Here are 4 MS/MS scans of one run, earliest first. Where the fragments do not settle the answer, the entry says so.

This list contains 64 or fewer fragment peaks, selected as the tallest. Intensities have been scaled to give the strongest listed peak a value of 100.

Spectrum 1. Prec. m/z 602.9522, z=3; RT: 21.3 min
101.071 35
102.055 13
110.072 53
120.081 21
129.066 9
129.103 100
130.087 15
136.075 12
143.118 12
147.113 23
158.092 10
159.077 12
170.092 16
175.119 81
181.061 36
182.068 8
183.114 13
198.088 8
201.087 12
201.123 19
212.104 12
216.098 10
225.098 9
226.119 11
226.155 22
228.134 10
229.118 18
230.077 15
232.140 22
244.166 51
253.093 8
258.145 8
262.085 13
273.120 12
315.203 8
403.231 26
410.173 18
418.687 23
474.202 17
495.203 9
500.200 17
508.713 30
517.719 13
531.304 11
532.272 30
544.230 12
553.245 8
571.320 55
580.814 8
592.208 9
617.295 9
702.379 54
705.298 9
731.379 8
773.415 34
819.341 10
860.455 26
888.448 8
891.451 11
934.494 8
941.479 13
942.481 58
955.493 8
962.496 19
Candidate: IDSHHDNQSAVAELDR - 0.99
Calculated mass: 1805.8293 Da | Matched intensity: 41% | Bond coverage: 9 of 15 | From protein: Apoptosis-stimulating of p53 protein 2 (TP53BP2, Q13625)
Peaks accounted for: 175.119 -> y1+, 403.231 -> y3+, 532.272 -> y4+, 702.379 -> y6+, 773.415 -> y7+, 860.455 -> y8+, 229.118 -> b2+, 705.298 -> b6+, 819.341 -> b7+, 410.173 -> b7++, 474.202 -> b8++, 517.719 -> b9++, 158.092 -> y1-NH3+, 273.120 -> y2-NH3+, 508.713 -> b9-H2O++, 544.230 -> b10-H2O++, 201.123 -> a2+, 258.145 -> internal-SAV, 101.071 -> immonium Q, 102.055 -> immonium E, 110.072 -> immonium H

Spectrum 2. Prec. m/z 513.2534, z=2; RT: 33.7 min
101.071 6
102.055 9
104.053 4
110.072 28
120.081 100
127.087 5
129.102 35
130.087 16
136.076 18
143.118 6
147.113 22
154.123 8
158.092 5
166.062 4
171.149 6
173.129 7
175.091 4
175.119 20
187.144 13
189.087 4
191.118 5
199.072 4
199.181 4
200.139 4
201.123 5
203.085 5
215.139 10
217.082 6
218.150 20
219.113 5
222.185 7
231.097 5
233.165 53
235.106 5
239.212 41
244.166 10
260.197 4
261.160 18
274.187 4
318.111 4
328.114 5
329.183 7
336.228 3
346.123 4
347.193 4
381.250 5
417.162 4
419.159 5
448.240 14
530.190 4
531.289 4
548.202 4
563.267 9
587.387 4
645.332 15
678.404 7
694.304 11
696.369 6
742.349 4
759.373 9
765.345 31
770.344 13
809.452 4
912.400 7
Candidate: LFAMDTEAK - 0.99
Calculated mass: 1024.4899 Da | Matched intensity: 59% | Bond coverage: 7 of 8 | From protein: Endothelial PAS domain-containing protein 1 (EPAS1, Q99814)
Peaks accounted for: 147.113 -> y1+, 218.150 -> y2+, 347.193 -> y3+, 448.240 -> y4+, 563.267 -> y5+, 694.304 -> y6+, 765.345 -> y7+, 261.160 -> b2+, 129.102 -> y1-H2O+, 130.087 -> y1-NH3+, 200.139 -> y2-H2O+, 201.123 -> y2-NH3+, 329.183 -> y3-H2O+, 233.165 -> a2+, 175.091 -> internal-AM-CO, 189.087 -> internal-DT-CO, 191.118 -> internal-FA-CO, 199.072 -> internal-DT-H2O, 203.085 -> internal-AM, 217.082 -> internal-DT, 219.113 -> internal-FA, 231.097 -> internal-TE, 318.111 -> internal-AMD, 328.114 -> internal-DTE-H2O, 346.123 -> internal-DTE, 417.162 -> internal-DTEA, 419.159 -> internal-AMDT, 102.055 -> immonium E, 104.053 -> immonium M, 120.081 -> immonium F

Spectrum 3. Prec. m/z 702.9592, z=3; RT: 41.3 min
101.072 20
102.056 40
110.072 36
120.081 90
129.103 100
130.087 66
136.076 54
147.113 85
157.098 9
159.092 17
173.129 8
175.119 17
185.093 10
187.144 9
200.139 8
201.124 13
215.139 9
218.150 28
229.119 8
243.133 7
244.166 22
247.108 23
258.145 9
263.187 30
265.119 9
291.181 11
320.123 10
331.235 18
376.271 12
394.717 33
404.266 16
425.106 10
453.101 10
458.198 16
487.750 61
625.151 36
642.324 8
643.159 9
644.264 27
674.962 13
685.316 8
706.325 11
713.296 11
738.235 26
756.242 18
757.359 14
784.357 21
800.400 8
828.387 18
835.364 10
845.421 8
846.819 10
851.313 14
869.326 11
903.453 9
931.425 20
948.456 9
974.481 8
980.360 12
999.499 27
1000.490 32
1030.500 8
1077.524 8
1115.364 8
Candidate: unknown

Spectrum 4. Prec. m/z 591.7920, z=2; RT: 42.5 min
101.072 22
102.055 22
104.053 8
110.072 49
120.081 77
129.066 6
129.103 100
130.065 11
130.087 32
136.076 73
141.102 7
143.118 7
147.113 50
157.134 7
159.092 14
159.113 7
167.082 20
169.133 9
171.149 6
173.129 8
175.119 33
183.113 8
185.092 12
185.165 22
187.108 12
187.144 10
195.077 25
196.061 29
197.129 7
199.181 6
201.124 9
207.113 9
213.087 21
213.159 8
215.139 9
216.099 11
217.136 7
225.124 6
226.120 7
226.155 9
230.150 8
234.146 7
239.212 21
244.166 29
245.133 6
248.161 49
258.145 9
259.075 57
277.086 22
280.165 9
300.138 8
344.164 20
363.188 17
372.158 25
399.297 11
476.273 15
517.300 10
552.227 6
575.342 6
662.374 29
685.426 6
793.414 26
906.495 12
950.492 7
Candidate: EM(ox)IMSVLDTK - 0.99
Calculated mass: 1181.5672 Da | Matched intensity: 41% | Bond coverage: 8 of 9 | From protein: Protein bicaudal C homolog 1 (BICC1, Q9H694)
Peaks accounted for: 147.113 -> y1+, 248.161 -> y2+, 363.188 -> y3+, 476.273 -> y4+, 575.342 -> y5+, 662.374 -> y6+, 793.414 -> y7+, 906.495 -> y8+, 277.086 -> b2+, 129.103 -> y1-H2O+, 130.087 -> y1-NH3+, 230.150 -> y2-H2O+, 213.087 -> b2-CH4SO+, 259.075 -> b2-H2O+, 372.158 -> b3-H2O+, 102.055 -> a1+, 104.053 -> immonium M

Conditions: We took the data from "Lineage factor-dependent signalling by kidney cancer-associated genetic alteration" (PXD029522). Sample origin: Homo sapiens. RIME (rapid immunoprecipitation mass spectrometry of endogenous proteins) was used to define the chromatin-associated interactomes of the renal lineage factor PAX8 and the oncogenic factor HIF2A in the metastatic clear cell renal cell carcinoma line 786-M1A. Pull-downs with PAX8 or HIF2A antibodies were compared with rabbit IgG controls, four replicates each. Sample conditions: material: cells; health: clear cell renal cell carcinoma; treatment: anti-HIF2A pull-down. Protease used: trypsin. Fragmentation: HCD; instrument: Q Exactive.